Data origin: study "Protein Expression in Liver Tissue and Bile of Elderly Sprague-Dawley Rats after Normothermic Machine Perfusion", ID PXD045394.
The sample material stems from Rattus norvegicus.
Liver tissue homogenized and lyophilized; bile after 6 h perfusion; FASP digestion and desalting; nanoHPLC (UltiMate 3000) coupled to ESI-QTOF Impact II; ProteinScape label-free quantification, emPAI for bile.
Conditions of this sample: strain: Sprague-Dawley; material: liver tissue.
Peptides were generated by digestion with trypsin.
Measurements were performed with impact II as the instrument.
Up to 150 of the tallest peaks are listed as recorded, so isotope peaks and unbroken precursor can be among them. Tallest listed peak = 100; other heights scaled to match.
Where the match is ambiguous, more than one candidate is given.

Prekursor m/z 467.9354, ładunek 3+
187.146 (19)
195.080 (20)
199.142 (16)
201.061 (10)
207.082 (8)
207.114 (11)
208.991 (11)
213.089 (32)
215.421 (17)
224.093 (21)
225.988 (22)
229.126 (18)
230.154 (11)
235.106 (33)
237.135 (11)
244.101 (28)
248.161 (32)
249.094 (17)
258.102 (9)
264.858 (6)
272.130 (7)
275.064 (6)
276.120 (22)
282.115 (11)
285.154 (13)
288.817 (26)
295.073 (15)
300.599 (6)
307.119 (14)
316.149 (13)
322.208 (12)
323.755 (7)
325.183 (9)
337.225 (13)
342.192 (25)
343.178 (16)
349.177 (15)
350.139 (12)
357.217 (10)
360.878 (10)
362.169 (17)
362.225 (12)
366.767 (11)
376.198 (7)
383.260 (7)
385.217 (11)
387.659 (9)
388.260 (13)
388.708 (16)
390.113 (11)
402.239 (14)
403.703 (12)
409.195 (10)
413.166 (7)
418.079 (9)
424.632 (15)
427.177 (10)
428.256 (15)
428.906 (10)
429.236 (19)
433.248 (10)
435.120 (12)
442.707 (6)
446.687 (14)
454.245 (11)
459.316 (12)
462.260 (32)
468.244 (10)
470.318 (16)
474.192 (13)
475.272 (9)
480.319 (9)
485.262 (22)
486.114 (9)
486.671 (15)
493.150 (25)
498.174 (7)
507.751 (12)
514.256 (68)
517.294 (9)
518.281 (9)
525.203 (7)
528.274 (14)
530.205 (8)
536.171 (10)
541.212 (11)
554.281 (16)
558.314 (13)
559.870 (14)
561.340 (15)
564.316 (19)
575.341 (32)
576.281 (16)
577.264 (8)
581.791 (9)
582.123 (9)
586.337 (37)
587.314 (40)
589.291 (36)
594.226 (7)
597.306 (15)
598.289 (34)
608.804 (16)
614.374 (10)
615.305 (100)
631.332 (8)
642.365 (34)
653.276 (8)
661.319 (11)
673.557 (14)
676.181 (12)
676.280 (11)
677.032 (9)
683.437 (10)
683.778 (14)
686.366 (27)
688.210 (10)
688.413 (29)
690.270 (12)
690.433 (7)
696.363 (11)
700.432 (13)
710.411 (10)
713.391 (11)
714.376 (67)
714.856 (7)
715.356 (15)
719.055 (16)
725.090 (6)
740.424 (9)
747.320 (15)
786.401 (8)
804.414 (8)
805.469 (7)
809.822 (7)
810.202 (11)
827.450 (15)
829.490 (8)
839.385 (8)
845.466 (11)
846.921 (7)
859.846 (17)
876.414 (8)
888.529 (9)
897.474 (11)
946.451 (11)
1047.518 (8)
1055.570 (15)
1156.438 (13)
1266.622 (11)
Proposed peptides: {"DRLETVILDVTK": 0.99}
Modified residues: none | Precursor mass error: -2.2 ppm | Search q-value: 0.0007 | Neutral mass: 1400.784 Da | Cleavage: one end was not made by the enzyme | Residues whose order the peaks leave open: D1-R2, T11-K12
Labelled peaks:
- 230.154: y2-H2O
- 248.161: y2
- 272.130: b2
- 316.149: int(DVT)
- 349.177: b6-NH3^2+
- 357.217: a3
- 385.217: b3
- 462.260: y4
- 514.256: b4
- 558.314: y5-NH3
- 575.341: y5
- 587.314: a5
- 597.306: b5-H2O
- 598.289: b5-NH3
- 615.305: b5
- 688.413: y6
- 696.363: b6-H2O
- 714.376: b6
- 827.450: b7
- 888.529: y8
- 1055.570: b9